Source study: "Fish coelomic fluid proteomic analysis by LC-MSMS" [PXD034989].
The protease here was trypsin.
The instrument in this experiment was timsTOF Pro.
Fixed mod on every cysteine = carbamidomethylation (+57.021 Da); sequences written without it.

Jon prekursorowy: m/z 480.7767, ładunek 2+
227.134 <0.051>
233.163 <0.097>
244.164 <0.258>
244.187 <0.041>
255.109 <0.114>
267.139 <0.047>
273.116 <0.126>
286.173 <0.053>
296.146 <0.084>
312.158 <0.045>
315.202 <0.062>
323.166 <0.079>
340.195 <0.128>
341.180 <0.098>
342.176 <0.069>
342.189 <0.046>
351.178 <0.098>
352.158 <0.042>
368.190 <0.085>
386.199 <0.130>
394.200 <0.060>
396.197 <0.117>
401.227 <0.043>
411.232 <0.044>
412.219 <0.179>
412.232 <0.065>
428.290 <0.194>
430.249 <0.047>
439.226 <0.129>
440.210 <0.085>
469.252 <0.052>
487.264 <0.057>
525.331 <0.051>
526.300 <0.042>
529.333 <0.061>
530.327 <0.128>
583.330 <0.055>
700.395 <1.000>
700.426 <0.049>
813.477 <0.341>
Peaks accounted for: 244.164 [y2+ +PK] | 315.202 [y3+ +A] | 428.290 [y4+ +L] | 529.333 [y5+ +T] | 700.395 [y7+ +GN] | 813.477 [y8+ +L] | 342.189 [y7-NH3++] | 233.163 [a2+] | 255.109 [int. GNT-H2O] | 273.116 [int. GNT] | 286.173 [int. TLA] | 386.199 [int. LGNT]
Suggested sequence: FLGNTLAPK (confidence 99%)
Elemental formula: C45H73N11O12
Calculated mass: 959.5440 Da
Explained intensity: 55%
Cleavages seen: 6 of 8
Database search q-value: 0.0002
Precursor neutral mass: 959.539 Da